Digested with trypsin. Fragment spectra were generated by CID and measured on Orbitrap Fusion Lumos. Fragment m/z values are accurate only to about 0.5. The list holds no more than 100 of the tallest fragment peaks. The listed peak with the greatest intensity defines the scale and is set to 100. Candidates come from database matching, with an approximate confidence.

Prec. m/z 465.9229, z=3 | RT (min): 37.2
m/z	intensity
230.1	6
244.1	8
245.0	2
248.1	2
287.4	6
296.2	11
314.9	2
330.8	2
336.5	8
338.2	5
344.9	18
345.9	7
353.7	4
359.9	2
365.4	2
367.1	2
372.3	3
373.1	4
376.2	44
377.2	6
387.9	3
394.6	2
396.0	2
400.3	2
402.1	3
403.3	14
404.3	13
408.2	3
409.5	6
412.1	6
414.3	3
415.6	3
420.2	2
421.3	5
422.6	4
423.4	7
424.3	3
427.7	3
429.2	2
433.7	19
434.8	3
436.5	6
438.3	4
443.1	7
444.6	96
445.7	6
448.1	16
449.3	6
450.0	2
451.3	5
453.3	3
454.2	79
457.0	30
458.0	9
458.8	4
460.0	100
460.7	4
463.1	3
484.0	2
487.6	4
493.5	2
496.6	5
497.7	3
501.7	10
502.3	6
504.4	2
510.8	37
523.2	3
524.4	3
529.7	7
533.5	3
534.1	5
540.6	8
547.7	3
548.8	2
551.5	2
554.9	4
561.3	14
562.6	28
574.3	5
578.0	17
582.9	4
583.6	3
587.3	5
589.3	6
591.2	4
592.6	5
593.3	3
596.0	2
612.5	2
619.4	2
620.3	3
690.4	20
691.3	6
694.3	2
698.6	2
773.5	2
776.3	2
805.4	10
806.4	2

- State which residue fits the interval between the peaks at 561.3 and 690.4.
  A residue mass of 129.0, that of glutamate (E), matches the observed gap of 129.1.

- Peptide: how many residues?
  Its length is 8 residues.

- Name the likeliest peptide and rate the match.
  [TMT6plex]-MVTEDQSK[TMT6plex]
Probability: 98%

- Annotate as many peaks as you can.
  296.2 = y3++; 376.2 = y1; 377.2 = y1 isotope; 403.3 = b5++; 460.0 = prec-H2O+++; 501.7 = b7-H2O++; 510.8 = b7++; 561.3 = b3; 690.4 = b4; 691.3 = b4 isotope; 805.4 = b5; 806.4 = b5 isotope

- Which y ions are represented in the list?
  y1 and y3.

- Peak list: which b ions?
  b3, b4, b5 and b7.